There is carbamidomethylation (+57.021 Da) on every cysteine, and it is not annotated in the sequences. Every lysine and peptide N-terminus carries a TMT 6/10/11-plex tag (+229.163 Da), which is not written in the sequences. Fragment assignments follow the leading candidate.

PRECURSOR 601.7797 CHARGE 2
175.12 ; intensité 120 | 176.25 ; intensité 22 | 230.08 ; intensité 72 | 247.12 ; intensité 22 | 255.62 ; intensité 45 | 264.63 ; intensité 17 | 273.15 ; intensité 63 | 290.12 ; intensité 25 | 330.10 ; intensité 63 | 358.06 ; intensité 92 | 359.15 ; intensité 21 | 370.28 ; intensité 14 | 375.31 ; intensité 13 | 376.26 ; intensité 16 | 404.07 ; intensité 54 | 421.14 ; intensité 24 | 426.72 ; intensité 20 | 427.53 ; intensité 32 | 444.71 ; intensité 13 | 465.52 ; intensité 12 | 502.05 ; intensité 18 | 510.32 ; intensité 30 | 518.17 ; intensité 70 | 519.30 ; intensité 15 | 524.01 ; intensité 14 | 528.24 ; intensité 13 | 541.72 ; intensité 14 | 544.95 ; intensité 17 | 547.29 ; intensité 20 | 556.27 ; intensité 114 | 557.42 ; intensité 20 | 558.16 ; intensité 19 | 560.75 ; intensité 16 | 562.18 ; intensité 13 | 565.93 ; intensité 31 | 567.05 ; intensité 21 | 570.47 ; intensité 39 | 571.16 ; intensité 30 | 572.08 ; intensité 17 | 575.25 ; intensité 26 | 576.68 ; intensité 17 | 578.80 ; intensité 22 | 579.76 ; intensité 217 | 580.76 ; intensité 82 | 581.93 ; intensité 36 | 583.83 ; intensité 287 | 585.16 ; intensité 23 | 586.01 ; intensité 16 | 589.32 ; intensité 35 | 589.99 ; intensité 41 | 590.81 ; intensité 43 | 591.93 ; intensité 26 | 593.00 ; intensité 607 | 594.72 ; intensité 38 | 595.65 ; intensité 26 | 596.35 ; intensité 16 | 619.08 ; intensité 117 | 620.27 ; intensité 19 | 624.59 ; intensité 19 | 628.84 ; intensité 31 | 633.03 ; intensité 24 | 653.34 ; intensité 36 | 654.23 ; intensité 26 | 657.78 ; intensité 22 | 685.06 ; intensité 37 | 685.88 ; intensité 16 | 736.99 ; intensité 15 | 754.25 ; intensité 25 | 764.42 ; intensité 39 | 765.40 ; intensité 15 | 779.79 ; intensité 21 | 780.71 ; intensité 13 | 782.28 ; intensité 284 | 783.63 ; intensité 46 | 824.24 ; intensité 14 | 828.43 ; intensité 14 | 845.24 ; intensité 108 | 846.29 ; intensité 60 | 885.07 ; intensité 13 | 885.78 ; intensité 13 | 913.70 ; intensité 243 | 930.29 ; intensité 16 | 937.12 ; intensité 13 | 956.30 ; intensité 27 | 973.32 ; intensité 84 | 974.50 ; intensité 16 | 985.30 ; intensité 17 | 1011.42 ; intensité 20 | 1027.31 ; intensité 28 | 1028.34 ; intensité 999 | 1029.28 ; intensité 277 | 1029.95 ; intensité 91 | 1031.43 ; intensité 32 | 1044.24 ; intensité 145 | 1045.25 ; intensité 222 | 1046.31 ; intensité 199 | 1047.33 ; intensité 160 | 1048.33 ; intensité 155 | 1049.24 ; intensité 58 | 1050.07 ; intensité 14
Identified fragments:
y1 175.12
y2 290.12
a1 330.10
b1 358.06
b1 13C 359.15
y3-17 404.07
y3 421.14
b2 518.17
b2 13C 519.30
parent-18^2 593.00
b3 619.08
b3 13C 620.27
a4 754.25
b4-18 764.42
b4-18 13C 765.40
b4 782.28
y6 845.24
y6 13C 846.29
b6 1028.34
b6 13C 1029.28
Leading candidate: QCTYMDR
Match probability: 99%
Mods: only the fixed ones
Formula: C46[13C]4H80N13[15N]O16S2
Explained intensity: 45%
Bond coverage: 6 of 6
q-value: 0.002
Source protein: Phospholipase ABHD3 (Abhd3, Q91ZH7)
Protein positions: 386-392
Precursor neutral mass: 1201.545 Da
Residues the ladder does not order: none

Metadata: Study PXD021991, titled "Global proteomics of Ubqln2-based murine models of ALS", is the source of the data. The study covers Homo sapiens and Mus musculus. Proteins were digested with trypsin. Fragmented using CID. Fragments were measured at unit resolution, so match them within 0.5 m/z.